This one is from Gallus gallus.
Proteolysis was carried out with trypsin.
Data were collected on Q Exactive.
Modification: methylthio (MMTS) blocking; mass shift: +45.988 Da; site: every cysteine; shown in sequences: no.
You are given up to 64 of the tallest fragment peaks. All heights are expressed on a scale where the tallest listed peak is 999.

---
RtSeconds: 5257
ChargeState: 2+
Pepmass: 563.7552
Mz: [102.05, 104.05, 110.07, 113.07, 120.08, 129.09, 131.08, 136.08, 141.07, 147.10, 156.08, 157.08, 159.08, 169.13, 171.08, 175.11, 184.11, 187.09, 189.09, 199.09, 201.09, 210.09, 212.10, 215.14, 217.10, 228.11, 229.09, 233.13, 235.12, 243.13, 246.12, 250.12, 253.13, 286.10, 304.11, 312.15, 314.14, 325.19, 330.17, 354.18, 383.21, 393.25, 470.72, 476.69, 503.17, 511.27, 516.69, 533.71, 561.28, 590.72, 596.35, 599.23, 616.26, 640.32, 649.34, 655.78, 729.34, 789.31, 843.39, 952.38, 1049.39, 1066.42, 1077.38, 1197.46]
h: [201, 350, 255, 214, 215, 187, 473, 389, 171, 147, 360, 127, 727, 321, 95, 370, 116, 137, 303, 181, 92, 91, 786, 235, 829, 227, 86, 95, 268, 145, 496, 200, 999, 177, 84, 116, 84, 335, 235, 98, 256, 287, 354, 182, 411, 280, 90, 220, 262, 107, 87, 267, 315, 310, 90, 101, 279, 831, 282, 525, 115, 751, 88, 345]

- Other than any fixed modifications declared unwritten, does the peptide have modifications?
  No, none.

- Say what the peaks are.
  156.08: y(1) +H; 253.13: y(2) +P; 354.18: y(3) +T; 503.17: y(4) +C; 616.26: y(5) +I; 729.34: y(6) +L; 843.39: y(7) +N; 470.72: y(8)++ +P; 235.12: y(2)-H2O; 159.08: a(2); 325.19: internal PNL; 110.07: imm H

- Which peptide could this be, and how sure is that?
  DAPNLICTPH, confident, 99%

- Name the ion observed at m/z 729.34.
  m/z 729.34 represents y(6), namely the last 6 residues (LICTPH), charge 1+.

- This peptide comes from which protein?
  C-terminal-binding protein 2 (CTBP2, A0A8V0XGE2), residues 324 to 333 (not unique: other genes encoding it, 1).

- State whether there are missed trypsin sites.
  Count: 0.

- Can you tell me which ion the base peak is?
  m/z 253.13 represents y(2), namely the last 2 residues (PH), charge 1+.